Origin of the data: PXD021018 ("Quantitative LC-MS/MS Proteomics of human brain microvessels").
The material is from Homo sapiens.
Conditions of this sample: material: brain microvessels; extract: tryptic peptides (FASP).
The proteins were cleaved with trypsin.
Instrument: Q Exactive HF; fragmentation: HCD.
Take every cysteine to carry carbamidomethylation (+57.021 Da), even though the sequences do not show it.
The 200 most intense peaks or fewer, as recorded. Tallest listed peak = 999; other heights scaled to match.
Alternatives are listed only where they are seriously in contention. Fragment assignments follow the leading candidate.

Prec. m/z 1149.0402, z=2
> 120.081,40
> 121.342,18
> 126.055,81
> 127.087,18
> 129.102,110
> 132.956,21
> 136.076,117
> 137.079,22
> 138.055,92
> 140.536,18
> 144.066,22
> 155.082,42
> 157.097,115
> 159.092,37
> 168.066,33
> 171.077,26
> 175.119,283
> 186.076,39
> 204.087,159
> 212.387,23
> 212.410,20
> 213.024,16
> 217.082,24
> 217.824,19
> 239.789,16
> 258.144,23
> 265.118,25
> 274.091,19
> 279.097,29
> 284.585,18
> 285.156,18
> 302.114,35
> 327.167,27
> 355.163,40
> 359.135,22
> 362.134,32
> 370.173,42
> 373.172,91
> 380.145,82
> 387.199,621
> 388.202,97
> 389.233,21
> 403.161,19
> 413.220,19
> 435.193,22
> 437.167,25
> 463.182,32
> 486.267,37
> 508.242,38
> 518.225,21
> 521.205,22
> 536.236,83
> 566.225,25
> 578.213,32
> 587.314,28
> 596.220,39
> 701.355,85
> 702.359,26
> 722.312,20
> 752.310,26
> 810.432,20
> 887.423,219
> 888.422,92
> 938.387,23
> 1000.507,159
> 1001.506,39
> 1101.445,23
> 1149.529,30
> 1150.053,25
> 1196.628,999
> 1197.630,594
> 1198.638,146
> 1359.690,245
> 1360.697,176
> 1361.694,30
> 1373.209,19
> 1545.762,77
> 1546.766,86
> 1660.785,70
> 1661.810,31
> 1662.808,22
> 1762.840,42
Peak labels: 129.102 (a2), 136.076 (immonium Y), 137.079 (immonium Y+i), 157.097 (b2), 159.092 (immonium W), 175.119 (y1), 217.082 (TD internal), 258.144 (b3), 265.118 (YT internal), 279.097 (DY internal), 302.114 (DW internal), 355.163 (b4-18), 362.134 (TDY-18 internal), 370.173 (y3-17), 373.172 (b4), 380.145 (TDY internal), 387.199 (y3), 388.202 (y3+i), 403.161 (TDW internal), 486.267 (y4), 508.242 (a5), 518.225 (b5-18), 536.236 (b5), 566.225 (YTDW internal), 587.314 (y5), 701.355 (y6), 702.359 (y6+i), 752.310 (b7), 887.423 (y8), 888.422 (y8+i), 938.387 (b8), 1000.507 (y9), 1001.506 (y9+i), 1101.445 (b9), 1196.628 (y11), 1197.630 (y11+i), 1198.638 (y11+2i), 1359.690 (y12), 1360.697 (y12+i), 1361.694 (y12+2i), 1545.762 (y13), 1546.766 (y13+i), 1660.785 (y14)
Suggested sequence: GVTDYTDWYPVLGENTVPDR
Match confidence: 99%
Chemical formula: C103H149N25O35 | Cleavages seen: 15 of 19 | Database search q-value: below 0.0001 | Neutral mass: 2296.066 Da | Stretches of unproven order: G1-V2, P10-V11, G13-E14, P18-D19